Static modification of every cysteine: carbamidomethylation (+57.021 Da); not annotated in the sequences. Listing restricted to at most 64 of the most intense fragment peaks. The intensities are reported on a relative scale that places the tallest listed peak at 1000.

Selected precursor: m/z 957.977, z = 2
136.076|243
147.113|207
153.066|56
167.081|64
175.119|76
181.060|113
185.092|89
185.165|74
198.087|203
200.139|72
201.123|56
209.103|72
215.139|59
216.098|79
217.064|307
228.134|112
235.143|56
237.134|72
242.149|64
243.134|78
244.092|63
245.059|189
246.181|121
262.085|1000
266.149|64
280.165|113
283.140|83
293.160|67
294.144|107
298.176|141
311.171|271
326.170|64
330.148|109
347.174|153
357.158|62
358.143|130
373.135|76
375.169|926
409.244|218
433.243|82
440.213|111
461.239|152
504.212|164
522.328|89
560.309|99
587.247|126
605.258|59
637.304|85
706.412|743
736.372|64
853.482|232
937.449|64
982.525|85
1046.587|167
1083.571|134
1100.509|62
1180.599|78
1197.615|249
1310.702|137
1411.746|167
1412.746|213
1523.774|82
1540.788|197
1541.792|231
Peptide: M(ox)NIETLNTEFPSLYVK
Confidence in the match: secure
Also possible: -
Formula: C86H135N19O28S
Calculated mass: 1913.9445 Da
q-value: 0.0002
Species: Coprothermobacter proteolyticus
Order not shown by the fragments: M1-N2, P11-S12
Matched peaks:
136.076: immonium Y
147.113: y1
167.081: int PS-H2O
185.092: int PS
198.087: b2-CH4SO
200.139: int NI-CO
201.123: int SL
215.139: int TL
216.098: int NT
228.134: int NI
243.134: int IE
245.059: b2-NH3
246.181: y2
262.085: b2
280.165: int PSL-H2O
298.176: int PSL
311.171: b3-CH4SO
347.174: a3
357.158: b3-H2O
358.143: b3-NH3
375.169: b3
409.244: y3
440.213: b4-CH4SO
461.239: int PSLY
504.212: b4
522.328: y4
560.309: int PSLYV
587.247: b5-H2O
605.258: b5
706.412: y6
853.482: y7
982.525: y8
1083.571: y9
1197.615: y10
1310.702: y11
1411.746: y12
1412.746: y12 isotope
1523.774: y13-NH3
1540.788: y13
1541.792: y13 isotope

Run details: Sample details: organism: SEM1b microbial consortium (Ruminiclostridium thermocellum, Coprothermobacter proteolyticus, Methanothermobacter thermautotrophicus and others); material: cells from culture; medium: spruce cellulose medium; time: 18 h. Enzymatic digestion was performed using trypsin. The spectra come from Q Exactive, and fragmentation was by HCD.